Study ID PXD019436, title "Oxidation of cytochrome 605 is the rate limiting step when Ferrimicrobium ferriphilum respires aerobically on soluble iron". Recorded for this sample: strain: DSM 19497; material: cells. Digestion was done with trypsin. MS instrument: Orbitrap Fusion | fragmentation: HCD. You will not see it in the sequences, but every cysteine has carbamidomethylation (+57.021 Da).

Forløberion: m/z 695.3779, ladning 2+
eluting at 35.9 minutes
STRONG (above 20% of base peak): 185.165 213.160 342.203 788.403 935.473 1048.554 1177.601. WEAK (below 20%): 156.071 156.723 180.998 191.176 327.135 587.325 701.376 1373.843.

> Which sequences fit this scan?
VLEIFSNGVNAAR
Reliability: confident
Lower-ranked matches: none

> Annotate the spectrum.
a2 185.165 | b2 213.160 | b3 342.203 | y6 587.325 | y7 701.376 | y8 788.403 | y9 935.473 | y10 1048.554 | y11 1177.601

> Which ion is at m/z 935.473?
Assignment for m/z 935.473: y9, i.e. the last 9 residues (FSNGVNAAR), charge 1+.

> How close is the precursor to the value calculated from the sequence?
0.0 ppm, based on a calculated m/z of 695.3779.